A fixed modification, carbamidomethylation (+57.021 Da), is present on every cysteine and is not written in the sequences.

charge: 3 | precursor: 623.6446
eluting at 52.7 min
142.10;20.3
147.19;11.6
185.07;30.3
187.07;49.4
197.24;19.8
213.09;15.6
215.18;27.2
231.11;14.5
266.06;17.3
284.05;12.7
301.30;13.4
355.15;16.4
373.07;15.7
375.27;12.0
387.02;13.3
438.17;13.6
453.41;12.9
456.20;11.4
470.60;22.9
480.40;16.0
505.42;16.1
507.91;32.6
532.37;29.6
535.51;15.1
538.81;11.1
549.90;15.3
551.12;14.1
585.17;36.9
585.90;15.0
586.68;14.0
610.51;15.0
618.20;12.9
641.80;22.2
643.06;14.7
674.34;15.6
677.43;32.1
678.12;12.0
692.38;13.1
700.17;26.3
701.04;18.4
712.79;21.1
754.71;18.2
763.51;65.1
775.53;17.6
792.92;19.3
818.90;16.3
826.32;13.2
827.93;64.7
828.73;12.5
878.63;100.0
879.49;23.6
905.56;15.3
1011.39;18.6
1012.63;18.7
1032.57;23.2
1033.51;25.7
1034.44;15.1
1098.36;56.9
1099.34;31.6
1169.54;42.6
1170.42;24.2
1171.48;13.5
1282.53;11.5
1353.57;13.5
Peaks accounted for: 147.19 y1 +K | 532.37 y5 | 826.32 y7 +YM | 1011.39 y9 +AN | 1098.36 y10 +S | 549.90 y10²⁺ | 1169.54 y11 +A | 585.17 y11²⁺ | 1282.53 y12 +L | 641.80 y12²⁺ | 1353.57 y13 +A | 677.43 y13²⁺ | 712.79 y14²⁺ +A | 763.51 y15²⁺ +T | 827.93 y16²⁺ +E | 878.63 y17²⁺ +T | 215.18 b2 +IT | 187.07 a2 | 1099.34 y10 13C | 1170.42 y11 13C
Candidates:
1. ITETAALASANYMGRGDK, confident
Modifications: none; Calculated monoisotopic mass: 1867.9098 Da; Bond coverage: 12 of 17; Protein: Fructose-1,6-bisphosphatase (glpX, D6GTZ3); Residues: 12-29; Organism: Filifactor alocis; Measured neutral mass: 1867.912 Da; Order taken from the database: A10-N11, Y12-M13, G14-D17

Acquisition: This one is from Filifactor alocis. Sample details: material: cells; medium: fastidious anaerobe agar; time: 3 days; extract: tryptic digest (PreOmics iST). The enzyme used for digestion was trypsin. The peptide ions were fragmented by HCD; the mass spectrometer was Orbitrap Fusion. Expect fragment mass errors of up to 0.5 m/z.